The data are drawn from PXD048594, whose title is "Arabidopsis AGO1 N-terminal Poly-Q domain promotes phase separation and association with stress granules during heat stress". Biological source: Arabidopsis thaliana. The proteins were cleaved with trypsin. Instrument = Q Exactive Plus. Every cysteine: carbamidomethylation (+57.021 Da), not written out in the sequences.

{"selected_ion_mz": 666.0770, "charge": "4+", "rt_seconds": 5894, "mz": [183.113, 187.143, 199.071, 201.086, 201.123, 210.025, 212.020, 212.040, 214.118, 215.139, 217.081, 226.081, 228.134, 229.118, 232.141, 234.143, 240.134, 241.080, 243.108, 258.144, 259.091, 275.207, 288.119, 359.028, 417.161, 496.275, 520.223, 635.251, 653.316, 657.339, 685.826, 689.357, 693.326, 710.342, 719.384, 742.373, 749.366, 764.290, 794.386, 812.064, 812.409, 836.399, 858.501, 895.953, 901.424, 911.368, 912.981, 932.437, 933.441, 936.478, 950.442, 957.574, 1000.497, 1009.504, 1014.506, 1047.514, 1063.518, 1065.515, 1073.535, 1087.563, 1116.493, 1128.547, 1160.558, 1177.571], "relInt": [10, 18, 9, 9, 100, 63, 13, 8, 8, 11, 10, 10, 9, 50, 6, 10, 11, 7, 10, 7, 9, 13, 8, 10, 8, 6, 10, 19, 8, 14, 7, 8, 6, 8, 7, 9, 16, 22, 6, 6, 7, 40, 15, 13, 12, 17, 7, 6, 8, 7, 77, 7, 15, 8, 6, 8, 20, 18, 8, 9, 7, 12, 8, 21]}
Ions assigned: y2 +KK (275.207); y6 (749.366); y7 +S (836.399); y8 +N (950.442); y9 +L (1063.518); y10 +N (1177.571); y11^2 +Q (653.316); y12^2 +N (710.342); y18^2 (1073.535); b2 +VE (229.118); b9 (1000.497); y4-H2O^2 (258.144); y8-H2O (932.437); y16-NH3^2 (936.478); a2 (201.123); int ES-H2O (199.071); int AE (201.086); int ES (217.081); int QV (228.134); int EE-H2O (241.080); int NQ (243.108); int EE (259.091); int ESA (288.119); int ESAE (417.161)
ID: VESAEEQVKELNQNLNSSEEEKK
Certainty: 99%
Chemical formula: C109H181N31O46 | Share of listed intensity explained: 51% | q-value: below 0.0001 | Stretches of unproven order: V1-E2, S3-E5, E6-K9, E10-L11, S18-E21